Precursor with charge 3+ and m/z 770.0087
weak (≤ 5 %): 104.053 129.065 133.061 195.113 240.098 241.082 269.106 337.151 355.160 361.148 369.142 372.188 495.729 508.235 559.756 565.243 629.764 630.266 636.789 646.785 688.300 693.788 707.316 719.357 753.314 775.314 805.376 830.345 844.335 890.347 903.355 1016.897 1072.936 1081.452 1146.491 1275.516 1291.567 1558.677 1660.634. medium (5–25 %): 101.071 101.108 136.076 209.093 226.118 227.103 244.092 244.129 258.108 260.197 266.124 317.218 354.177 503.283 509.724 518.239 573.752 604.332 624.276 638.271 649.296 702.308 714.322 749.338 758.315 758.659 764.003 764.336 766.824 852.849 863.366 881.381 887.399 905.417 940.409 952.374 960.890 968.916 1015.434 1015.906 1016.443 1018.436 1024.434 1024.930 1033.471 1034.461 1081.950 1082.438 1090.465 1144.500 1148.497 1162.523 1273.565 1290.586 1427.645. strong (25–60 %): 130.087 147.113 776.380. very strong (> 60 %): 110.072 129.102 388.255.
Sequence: no peptide assigned
Precursor neutral mass: 2307.004 Da

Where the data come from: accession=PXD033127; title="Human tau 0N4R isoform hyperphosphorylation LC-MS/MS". Organism of origin: Homo sapiens. The sample: material: recombinant tau 0N4R protein; genotype: wild type tau; treatment: PKA then SAPK4 phosphorylation. The proteins underwent trypsin digestion. Acquisition instrument: Q Exactive.